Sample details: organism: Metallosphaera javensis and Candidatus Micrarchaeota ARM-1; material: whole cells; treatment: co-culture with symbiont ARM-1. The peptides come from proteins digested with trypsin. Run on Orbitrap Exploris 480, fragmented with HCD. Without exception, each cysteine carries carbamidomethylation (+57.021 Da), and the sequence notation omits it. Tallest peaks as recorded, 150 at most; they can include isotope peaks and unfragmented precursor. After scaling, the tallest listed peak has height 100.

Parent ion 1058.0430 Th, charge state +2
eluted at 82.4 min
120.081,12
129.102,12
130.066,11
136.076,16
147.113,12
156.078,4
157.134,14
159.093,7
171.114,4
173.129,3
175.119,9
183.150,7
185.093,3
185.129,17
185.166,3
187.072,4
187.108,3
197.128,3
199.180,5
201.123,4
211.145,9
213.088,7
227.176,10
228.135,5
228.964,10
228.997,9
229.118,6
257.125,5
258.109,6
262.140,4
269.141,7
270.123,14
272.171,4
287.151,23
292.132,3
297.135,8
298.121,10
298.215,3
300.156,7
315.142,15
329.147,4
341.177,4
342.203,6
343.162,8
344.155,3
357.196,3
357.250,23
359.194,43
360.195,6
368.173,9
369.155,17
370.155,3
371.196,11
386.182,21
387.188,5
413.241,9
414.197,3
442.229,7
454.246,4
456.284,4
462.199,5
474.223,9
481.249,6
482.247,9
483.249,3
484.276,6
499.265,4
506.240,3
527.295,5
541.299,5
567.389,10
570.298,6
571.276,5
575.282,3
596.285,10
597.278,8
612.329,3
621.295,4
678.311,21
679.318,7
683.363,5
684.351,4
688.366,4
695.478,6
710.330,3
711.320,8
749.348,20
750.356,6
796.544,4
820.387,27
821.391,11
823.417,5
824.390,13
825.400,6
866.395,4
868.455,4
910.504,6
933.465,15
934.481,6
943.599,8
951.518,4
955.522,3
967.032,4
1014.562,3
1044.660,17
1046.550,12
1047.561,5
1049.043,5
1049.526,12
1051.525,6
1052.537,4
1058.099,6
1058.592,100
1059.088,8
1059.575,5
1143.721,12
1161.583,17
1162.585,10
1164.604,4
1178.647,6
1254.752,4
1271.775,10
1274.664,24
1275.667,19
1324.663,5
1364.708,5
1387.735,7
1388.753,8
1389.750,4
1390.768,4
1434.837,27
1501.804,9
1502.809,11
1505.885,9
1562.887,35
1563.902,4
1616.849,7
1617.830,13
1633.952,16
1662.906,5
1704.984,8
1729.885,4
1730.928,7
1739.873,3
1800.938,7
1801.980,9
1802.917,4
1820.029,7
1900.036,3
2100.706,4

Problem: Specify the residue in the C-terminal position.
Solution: The residue is lysine (K).

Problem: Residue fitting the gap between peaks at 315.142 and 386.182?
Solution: Difference 71.040, in line with alanine (A) (residue mass 71.037).

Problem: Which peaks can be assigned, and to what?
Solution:
* 147.113 = y1+ +K
* 262.140 = y2+ +D
* 359.194 = y3+ +P
* 474.223 = y4+ +D
* 621.295 = y5+ +F
* 678.311 = y6+ +G
* 749.348 = y7+ +A
* 820.387 = y8+ +A
* 933.465 = y9+ +I
* 1046.550 = y10+ +I
* 1161.583 = y11+ +D
* 1274.664 = y12+ +L
* 1387.735 = y13+ +I
* 1501.804 = y14+ +N
* 1729.885 = y16+ +LD
* 1800.938 = y17+ +A
* 315.142 = b2+ +QW
* 386.182 = b3+ +A
* 499.265 = b4+ +L
* 129.102 = y1-H2O+
* 341.177 = y3-H2O+
* 297.135 = b2-H2O+
* 298.121 = b2-NH3+
* 368.173 = b3-H2O+
* 369.155 = b3-NH3+
* 481.249 = b4-H2O+
* 482.247 = b4-NH3+
* 596.285 = b5-H2O+
* 597.278 = b5-NH3+
* 710.330 = b6-H2O+
* 711.320 = b6-NH3+
* 823.417 = b7-H2O+
* 824.390 = b7-NH3+
* 1051.525 = b9-H2O+
* 1164.604 = b10-H2O+
* 1739.873 = b16-NH3+
* 287.151 = a2+
* 1049.043 = precursor-H2O++
* 1049.526 = precursor-NH3++
* 157.134 = int(AL-CO)
* 185.093 = int(DP-CO)
* 185.129 = int(AL)
* 199.180 = int(IL-CO)
* 201.123 = int(LD-CO)
* 213.088 = int(DP)
* 227.176 = int(IL)
* 228.135 = int(NI)
* 229.118 = int(LD)
* 298.215 = int(IIA)
* 300.156 = int(ALD)
* 342.203 = int(ILD)
* 343.162 = int(LDN)
* 413.241 = int(DIIA)
* 414.197 = int(ALDN)
* 120.081 = imm(F)
* 159.093 = imm(W)
* 360.195 = y3+ 13C
* 370.155 = b3-NH3+ 13C
* 387.188 = b3+ 13C
* 483.249 = b4-NH3+ 13C
* 679.318 = y6+ 13C
* 750.356 = y7+ 13C
* 821.391 = y8+ 13C
* 825.400 = b7-NH3+ 13C
* 1047.561 = y10+ 13C
* 1052.537 = b9-H2O+ 13C
* 1162.585 = y11+ 13C
* 1275.667 = y12+ 13C
* 1502.809 = y14+ 13C

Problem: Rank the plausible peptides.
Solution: QWALDNILDIIAAGFDPDK, 99%

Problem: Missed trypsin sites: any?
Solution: Missed cleavages: none.